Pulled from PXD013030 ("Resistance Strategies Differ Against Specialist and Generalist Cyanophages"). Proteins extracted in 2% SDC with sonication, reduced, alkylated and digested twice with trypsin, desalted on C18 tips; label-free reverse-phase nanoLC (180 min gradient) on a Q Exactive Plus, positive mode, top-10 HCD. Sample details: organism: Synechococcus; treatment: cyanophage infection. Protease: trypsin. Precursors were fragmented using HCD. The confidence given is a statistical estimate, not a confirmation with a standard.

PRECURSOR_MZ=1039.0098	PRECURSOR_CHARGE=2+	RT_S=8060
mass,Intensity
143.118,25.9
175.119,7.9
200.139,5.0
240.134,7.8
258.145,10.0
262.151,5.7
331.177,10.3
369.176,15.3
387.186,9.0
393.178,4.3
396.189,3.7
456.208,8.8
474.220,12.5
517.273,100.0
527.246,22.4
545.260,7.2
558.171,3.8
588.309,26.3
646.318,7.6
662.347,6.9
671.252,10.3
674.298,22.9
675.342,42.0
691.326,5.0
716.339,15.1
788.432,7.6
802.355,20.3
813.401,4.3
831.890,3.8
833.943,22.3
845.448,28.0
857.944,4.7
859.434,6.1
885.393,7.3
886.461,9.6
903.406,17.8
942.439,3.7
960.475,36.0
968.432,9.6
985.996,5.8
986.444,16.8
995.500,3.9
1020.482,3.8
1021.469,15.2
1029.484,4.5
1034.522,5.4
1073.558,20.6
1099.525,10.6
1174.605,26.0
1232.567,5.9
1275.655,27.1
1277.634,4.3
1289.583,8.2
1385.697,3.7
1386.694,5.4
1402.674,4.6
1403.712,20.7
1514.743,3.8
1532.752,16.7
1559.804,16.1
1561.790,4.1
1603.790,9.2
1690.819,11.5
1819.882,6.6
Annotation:
y1: 175.119
y2: 262.151
y5: 517.273
y6: 588.309
y7: 675.342
y8: 788.432
y9: 845.448
y10: 960.475
y11: 1073.558
y12: 1174.605
y13: 1275.655
y14: 1403.712
y15: 1532.752
y16: 1603.790
y17: 1690.819
y18: 1819.882
b2: 258.145
b3: 387.186
b4: 474.220
b5: 545.260
b6: 674.298
b7: 802.355
b8: 903.406
b11: 1232.567
b12: 1289.583
b13: 1402.674
y14-H2O: 1385.697
y14-NH3: 1386.694
y15-H2O: 1514.743
b2-H2O: 240.134
b3-H2O: 369.176
b4-H2O: 456.208
b5-H2O: 527.246
b8-H2O: 885.393
b9-H2O: 986.444
b10-H2O: 1099.525
a1: 143.118
Peptide: [+57.0215]-ISESAEQTTLDGLSAPGTSR
Est. probability: 0.70
Alternative assignments: none close
Observed mass: 2076.005 Da